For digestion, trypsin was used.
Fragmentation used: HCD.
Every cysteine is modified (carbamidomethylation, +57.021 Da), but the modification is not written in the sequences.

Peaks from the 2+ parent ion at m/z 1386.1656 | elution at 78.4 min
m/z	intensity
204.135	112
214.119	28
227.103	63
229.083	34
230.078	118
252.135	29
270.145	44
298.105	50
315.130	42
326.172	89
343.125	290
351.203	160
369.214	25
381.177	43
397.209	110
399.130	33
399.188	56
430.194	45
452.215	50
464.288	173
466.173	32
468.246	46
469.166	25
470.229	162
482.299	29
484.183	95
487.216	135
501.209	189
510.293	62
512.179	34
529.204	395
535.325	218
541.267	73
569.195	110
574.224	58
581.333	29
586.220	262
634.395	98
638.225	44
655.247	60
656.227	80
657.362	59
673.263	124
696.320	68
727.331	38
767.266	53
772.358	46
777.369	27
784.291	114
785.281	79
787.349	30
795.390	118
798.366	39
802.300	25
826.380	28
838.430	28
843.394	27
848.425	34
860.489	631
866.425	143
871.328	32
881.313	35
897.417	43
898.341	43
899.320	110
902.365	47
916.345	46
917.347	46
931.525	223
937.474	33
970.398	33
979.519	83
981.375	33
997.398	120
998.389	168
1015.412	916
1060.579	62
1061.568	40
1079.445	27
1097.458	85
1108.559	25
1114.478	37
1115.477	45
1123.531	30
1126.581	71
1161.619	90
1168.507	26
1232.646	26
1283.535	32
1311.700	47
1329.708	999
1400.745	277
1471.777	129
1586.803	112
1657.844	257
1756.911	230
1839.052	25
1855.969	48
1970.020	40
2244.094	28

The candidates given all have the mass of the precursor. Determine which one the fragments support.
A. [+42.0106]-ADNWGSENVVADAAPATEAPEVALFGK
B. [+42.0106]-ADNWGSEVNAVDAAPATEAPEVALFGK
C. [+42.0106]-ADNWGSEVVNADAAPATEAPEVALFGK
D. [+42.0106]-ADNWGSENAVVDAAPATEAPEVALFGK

A, that is, [+42.0106]-ADNWGSENVVADAAPATEAPEVALFGK. Number of matched b and y ions: 27 for A, 23 for B, 23 for C and 23 for D.

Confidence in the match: very strong
Fragment annotation:
- y2+, 204.135
- int NV, 214.119
- int PE, 227.103
- b2+, 229.083
- int DN, 230.078
- int PAT-H2O, 252.135
- int PAT, 270.145
- a3+, 315.130
- int PEV, 326.172
- b3+, 343.125
- y3+, 351.203
- int APEV, 397.209
- int PATE, 399.188
- int SENV, 430.194
- y4+, 464.288
- int PATEA, 470.229
- a4+, 501.209
- int PEVAL, 510.293
- b4-NH3+, 512.179
- b4+, 529.204
- y5+, 535.325
- b5-NH3+, 569.195
- b5+, 586.220
- y6+, 634.395
- b6-H2O+, 655.247
- b6-NH3+, 656.227
- int PEVALF, 657.362
- b6+, 673.263
- b7-H2O+, 784.291
- b7-NH3+, 785.281
- b7+, 802.300
- y8+, 860.489
- b8-H2O+, 898.341
- b8-NH3+, 899.320
- b8+, 916.345
- b8+ iso1, 917.347
- y9+, 931.525
- b9-H2O+, 997.398
- b9-NH3+, 998.389
- b9+, 1015.412
- y10+, 1060.579
- b10-NH3+, 1097.458
- b10+, 1114.478
- b10+ iso1, 1115.477
- y11+, 1161.619
- y12+, 1232.646
- y13-H2O+, 1311.700
- y13+, 1329.708
- y14+, 1400.745
- y15+, 1471.777
- y16+, 1586.803
- y17+, 1657.844
- y18+, 1756.911
- y19+, 1855.969
- y20+, 1970.020